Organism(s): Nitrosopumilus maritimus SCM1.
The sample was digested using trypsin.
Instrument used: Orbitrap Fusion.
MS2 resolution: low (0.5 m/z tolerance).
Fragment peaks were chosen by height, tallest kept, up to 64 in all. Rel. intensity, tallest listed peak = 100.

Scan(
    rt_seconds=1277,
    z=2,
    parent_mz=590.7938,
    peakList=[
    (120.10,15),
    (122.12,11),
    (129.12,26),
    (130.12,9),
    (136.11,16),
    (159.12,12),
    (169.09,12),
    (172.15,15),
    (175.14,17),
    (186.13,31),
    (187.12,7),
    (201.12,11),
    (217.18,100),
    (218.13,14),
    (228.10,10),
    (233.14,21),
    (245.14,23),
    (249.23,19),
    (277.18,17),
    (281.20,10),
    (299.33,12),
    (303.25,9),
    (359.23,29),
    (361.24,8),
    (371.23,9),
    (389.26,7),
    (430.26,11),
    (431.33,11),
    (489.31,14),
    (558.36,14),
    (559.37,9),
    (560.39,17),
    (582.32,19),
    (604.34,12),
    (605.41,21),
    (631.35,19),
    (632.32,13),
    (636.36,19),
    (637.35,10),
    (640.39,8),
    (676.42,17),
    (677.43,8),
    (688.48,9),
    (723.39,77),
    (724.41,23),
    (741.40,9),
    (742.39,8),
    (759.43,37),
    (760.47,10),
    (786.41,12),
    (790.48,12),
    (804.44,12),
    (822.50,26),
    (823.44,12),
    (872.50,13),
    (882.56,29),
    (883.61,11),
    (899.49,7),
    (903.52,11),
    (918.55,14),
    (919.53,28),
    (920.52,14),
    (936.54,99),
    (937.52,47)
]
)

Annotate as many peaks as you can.
y1 +R	175.14
y3 +GE	361.24
y4 +Q	489.31
y5 +F	636.36
y6 +S	723.39
y7 +V	822.50
y8 +N	936.54
b2 +MI	245.14
b3 +N	359.23
y7-H2O	804.44
a2	217.18
a4	430.26
immonium F	120.10
y5 13C	637.35
y6 13C	724.41
y7 13C	823.44
y8 13C	937.52

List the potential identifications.
MINVSFQGER
Estimated probability: 0.99